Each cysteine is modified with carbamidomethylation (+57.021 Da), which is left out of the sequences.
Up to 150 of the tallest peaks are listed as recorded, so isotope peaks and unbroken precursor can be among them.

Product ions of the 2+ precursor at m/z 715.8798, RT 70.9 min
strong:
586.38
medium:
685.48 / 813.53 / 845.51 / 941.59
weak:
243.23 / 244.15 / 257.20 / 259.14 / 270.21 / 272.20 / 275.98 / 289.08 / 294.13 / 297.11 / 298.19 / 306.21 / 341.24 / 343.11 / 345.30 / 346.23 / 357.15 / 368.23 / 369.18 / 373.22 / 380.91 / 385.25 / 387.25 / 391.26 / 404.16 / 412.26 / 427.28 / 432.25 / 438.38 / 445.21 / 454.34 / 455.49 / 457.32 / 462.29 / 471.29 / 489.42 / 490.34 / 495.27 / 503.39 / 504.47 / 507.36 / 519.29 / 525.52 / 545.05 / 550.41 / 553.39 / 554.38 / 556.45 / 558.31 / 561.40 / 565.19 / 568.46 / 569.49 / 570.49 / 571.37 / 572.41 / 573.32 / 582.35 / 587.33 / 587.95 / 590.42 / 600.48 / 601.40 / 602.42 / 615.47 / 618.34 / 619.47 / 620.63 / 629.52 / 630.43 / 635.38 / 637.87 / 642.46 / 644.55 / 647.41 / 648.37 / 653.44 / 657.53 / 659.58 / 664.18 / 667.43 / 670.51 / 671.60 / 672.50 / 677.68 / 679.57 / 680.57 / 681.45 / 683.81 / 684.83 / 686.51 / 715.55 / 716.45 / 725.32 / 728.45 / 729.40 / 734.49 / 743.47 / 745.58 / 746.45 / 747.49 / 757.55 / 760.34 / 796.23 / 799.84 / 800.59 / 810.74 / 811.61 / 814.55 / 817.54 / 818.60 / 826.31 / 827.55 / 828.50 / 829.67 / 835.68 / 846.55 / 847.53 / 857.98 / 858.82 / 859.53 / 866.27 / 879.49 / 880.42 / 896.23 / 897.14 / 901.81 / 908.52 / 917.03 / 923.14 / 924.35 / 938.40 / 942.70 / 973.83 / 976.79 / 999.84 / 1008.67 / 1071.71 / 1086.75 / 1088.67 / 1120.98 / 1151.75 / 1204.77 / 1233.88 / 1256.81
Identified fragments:
mz,ion
462.29,a4+
489.42,y5+
490.34,b4+
586.38,y6+
587.33,y6+ iso1
590.42,a5+
601.40,b5-NH3+
602.42,b5-NH3+ iso1
618.34,b5+
619.47,b5+ iso1
637.87,y11++
685.48,y7+
686.51,y7+ iso1
728.45,b6-H2O+
729.40,b6-NH3+
746.45,b6+
747.49,b6+ iso1
813.53,y8+
814.55,y8+ iso1
817.54,a7+
827.55,b7-H2O+
828.50,b7-NH3+
829.67,b7-NH3+ iso1
845.51,b7+
846.55,b7+ iso1
941.59,y9+
1088.67,y10+
Suggested sequence: VGWFQQVPGSGLR (prob. 99%)
Formula: C66H99N19O17; Calculated monoisotopic mass: 1429.7466 Da; Bond coverage: 7 of 12; Peptide ends: one end was not made by the enzyme; Stretches of unproven order: V1-G2, G9-R13

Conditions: The sample was sourced from Ovis aries. Conditions of this sample: strain: Ile-de-France; material: granulosa cells from preovulatory follicles; fraction: gel band 3. The proteins had been digested by trypsin. Run on LTQ Orbitrap Velos. Expect fragment mass errors of up to 0.5 m/z.